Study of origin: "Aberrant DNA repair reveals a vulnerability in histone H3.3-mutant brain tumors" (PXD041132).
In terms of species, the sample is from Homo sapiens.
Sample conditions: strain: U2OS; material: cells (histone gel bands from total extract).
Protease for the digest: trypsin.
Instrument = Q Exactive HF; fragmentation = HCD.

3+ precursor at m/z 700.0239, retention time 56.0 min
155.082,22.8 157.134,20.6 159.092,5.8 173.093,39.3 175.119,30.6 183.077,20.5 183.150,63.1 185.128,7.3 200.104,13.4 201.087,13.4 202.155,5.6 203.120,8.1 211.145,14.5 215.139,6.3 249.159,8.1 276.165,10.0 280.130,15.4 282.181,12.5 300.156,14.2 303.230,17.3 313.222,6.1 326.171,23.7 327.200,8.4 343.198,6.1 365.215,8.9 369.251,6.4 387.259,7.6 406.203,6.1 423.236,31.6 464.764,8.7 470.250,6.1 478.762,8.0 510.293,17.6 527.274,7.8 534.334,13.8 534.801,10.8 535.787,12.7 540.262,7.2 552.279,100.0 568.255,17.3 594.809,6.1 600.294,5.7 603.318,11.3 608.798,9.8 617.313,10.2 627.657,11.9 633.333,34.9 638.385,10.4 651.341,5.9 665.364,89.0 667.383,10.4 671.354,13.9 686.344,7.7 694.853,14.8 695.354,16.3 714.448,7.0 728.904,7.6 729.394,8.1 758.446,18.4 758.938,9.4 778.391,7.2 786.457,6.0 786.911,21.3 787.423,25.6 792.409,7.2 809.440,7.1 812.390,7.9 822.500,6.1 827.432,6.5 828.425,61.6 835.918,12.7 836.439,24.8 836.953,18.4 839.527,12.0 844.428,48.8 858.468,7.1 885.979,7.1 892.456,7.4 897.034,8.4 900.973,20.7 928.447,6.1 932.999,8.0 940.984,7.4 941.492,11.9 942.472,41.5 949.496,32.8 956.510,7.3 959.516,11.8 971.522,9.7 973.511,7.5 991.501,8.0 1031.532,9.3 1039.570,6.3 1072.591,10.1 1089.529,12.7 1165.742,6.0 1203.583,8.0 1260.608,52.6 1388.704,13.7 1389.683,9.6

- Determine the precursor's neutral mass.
  2097.050 Da; that is (m/z − 1.00728) times 3.

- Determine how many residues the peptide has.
  It has 17 residues.

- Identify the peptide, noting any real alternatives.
  EAPIDK(prop)KGNFNYIEFTR (0.90)

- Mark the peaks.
  175.12 is y1+, 276.17 is y2+, 423.24 is y3+, 552.28 is y4+, 665.36 is y5+, 828.43 is y6+, 942.47 is y7+, 1089.53 is y8+, 1203.58 is y9+, 1260.61 is y10+, 1388.70 is y11+, 694.85 is y11++, 786.91 is y12++, 844.43 is y13++, 900.97 is y14++, 949.50 is y15++, 633.33 is y15+++, 201.09 is b2+, 686.34 is y11-NH3++, 835.92 is y13-NH3++, 892.46 is y14-NH3++, 940.98 is y15-NH3++, 183.08 is b2-H2O+, 280.13 is b3-H2O+, 173.09 is a2+, 183.15 is int. PI-CO, 211.15 is int. PI, 282.18 is int. API, 300.16 is int. DK(prop), 313.22 is int. K(prop)K, 326.17 is int. PID, 510.29 is int. PIDK(prop), 638.39 is int. PIDK(prop)K, 695.35 is y11++ M+1, 941.49 is y15-NH3++ M+1